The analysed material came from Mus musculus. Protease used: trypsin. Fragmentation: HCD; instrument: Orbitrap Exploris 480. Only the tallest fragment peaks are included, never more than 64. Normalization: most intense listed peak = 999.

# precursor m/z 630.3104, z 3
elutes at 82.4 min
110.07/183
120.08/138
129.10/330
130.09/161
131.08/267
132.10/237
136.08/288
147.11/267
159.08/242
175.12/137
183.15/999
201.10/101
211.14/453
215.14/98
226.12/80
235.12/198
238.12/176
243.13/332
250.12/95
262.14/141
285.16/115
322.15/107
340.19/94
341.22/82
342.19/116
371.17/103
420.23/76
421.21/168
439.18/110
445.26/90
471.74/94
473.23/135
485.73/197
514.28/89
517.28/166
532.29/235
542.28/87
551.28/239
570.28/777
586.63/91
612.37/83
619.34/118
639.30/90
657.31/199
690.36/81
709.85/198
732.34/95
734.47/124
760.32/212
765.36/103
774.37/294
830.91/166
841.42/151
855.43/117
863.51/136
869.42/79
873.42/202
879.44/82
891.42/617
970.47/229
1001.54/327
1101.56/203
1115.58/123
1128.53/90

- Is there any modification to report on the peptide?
  Modifications to report: none.

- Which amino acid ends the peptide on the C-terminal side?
  The residue is lysine (K).

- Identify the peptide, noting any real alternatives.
  MPIESSENPERPFLDK, probability 0.99

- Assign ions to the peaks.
  120.08 -> F immonium | 129.10 -> y1-H2O | 130.09 -> y1-NH3 | 147.11 -> y1 | 201.10 -> a2 | 262.14 -> y2 | 342.19 -> b3 | 586.63 -> y15(3+) | 619.34 -> y5 | 709.85 -> y12(2+) | 765.36 -> y13-H2O(2+) | 774.37 -> y13(2+) | 830.91 -> y14(2+) | 879.44 -> y15(2+) | 1001.54 -> y8 | 1115.58 -> y9
Further peaks fit a co-eluting peptide: ASPLPHSPPDEL/2 at m/z 630.32, with 132.10 -> y1 | 159.08 -> b2 | 473.23 -> y4 | 570.28 -> y5 | 657.31 -> y6 | 891.42 -> y8 | 1101.56 -> y10 | 1128.53 -> b11